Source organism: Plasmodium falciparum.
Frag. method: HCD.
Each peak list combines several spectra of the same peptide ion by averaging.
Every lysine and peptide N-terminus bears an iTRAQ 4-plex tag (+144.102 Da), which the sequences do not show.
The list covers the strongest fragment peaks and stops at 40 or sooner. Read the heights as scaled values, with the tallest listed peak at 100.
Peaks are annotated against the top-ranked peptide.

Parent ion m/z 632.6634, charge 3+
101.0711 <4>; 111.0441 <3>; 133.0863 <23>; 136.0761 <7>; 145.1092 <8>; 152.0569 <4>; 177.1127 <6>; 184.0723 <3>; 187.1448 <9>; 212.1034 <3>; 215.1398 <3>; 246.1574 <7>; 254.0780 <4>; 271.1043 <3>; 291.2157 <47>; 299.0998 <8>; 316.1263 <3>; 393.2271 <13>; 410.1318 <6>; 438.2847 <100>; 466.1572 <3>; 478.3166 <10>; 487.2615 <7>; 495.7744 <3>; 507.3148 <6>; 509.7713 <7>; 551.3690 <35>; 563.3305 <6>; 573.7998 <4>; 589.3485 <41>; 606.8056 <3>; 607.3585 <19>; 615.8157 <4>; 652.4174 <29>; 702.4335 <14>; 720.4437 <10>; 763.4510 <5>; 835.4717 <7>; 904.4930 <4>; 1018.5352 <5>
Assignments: 291.2157 [y1 +K], 438.2847 [y2 +F], 551.3690 [y3 +I], 652.4174 [y4 +T], 246.1574 [b1 +T], 393.2271 [b2 +F], 607.3585 [b4 +LT], 720.4437 [b5 +L], 835.4717 [b6 +D], 763.4510 [y5-NH3], 589.3485 [b4-H2O], 702.4335 [b5-H2O], 904.4930 [b7-H3PO4], 1018.5352 [b8-H3PO4], 478.3166 [a3], 187.1448 [int LT-CO], 215.1398 [int LT], 101.0711 [Q immonium], 145.1092 [intact tag]
Top hit: TFLTLDS[Phospho]NQTIFK [almost certain]
Modified residues: phosphorylation on S7; Molecular formula: C78[13C]6H135N18[15N]2O27P; Stretches of unproven order: L3-T4, S7-Q9